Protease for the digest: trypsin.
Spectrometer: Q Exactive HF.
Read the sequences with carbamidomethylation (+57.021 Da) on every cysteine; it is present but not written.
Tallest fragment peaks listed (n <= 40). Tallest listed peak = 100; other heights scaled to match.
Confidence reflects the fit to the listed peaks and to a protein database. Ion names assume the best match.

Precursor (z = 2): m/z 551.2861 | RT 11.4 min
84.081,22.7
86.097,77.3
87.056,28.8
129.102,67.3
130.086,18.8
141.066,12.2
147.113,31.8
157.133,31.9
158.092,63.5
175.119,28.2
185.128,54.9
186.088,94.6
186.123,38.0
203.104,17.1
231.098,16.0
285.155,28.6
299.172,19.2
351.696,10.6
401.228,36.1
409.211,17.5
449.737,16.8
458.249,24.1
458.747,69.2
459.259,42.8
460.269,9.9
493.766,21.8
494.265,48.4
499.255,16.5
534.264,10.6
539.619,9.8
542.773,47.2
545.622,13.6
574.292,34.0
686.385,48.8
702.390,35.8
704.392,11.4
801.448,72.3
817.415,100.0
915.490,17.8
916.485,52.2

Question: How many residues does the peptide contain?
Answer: 10 residues in total.

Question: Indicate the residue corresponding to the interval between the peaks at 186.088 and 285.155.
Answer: A gap of 99.067 fits valine (V), residue mass 99.068.

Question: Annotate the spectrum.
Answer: [(175.119, "y1"), (574.292, "y5"), (702.390, "y6"), (351.696, "y6++"), (817.415, "y7"), (409.211, "y7++"), (916.485, "y8"), (458.747, "y8++"), (494.265, "y9++"), (186.088, "b2"), (285.155, "b3"), (449.737, "y8-H2O++"), (87.056, "a1"), (158.092, "a2"), (542.773, "p-NH3++"), (84.081, "imm. K-NH3"), (86.097, "imm. L/I")]

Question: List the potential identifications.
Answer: NAVDKDNGIR (99%)
Another precursor seems to contribute: IANPEKNSVK (2+), giving y1 147.113, b2 185.128, b3 299.172, y6 704.392, y7 801.448, y8 915.490